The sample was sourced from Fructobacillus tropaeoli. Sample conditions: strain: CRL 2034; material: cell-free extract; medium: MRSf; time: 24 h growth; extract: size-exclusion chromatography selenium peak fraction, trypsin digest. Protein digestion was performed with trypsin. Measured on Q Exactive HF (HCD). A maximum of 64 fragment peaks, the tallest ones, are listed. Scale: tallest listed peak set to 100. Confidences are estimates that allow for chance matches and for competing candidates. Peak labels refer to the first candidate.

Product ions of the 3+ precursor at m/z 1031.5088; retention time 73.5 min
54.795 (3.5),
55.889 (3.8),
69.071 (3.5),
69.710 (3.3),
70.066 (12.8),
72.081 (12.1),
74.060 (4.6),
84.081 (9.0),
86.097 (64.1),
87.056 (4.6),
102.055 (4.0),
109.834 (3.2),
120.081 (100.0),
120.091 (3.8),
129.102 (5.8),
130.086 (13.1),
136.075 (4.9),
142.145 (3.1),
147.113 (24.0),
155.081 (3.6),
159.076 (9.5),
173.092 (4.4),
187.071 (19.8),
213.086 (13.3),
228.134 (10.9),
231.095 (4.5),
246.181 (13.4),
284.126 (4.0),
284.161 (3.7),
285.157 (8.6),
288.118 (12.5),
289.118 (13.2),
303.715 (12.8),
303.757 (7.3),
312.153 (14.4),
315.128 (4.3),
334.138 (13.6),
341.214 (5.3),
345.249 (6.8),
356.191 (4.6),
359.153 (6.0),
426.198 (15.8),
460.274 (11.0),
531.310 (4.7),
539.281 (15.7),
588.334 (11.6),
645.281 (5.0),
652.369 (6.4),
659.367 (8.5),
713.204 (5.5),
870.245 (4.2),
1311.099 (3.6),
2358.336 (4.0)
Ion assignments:
- y1 +K, 147.11
- y1++, 74.06
- y2 +V, 246.18
- y3 +V, 345.25
- y4 +D, 460.27
- y5 +A, 531.31
- y6 +G, 588.33
- y7 +A, 659.37
- b2 +DA, 187.07
- b3 +F, 334.14
- b6 +PDV, 645.28
- y1-H2O, 129.10
- y1-NH3, 130.09
- a2, 159.08
- internal-AT-H2O, 155.08
- internal-AT, 173.09
- internal-PD, 213.09
- internal-NI, 228.13
- internal-TE, 231.10
- internal-GNI, 285.16
- internal-TEG, 288.12
- internal-PDV, 312.15
- internal-DAGA, 315.13
- internal-IAGN, 356.19
- internal-ATEG, 359.15
- internal-PDVN, 426.20
- internal-PDVNI, 539.28
- internal-PDVNII, 652.37
- imm(P), 70.07
- imm(V), 72.08
- imm(K-NH3), 84.08
- imm(L/I), 86.10
- imm(N), 87.06
- imm(E), 102.06
- imm(F), 120.08
- imm(Y), 136.08
Candidates, best first:
1. DAFPDVNIIAGNIATEGAASDLYDAGADVVK (0.90)
PTMs: none
Theoretical neutral mass: 3091.4986 Da
Precursor mass error: +1.9 ppm
Intensity explained: 85%
Backbone bonds with an ion: 10 of 30
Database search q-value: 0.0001
Measured neutral mass: 3091.505 Da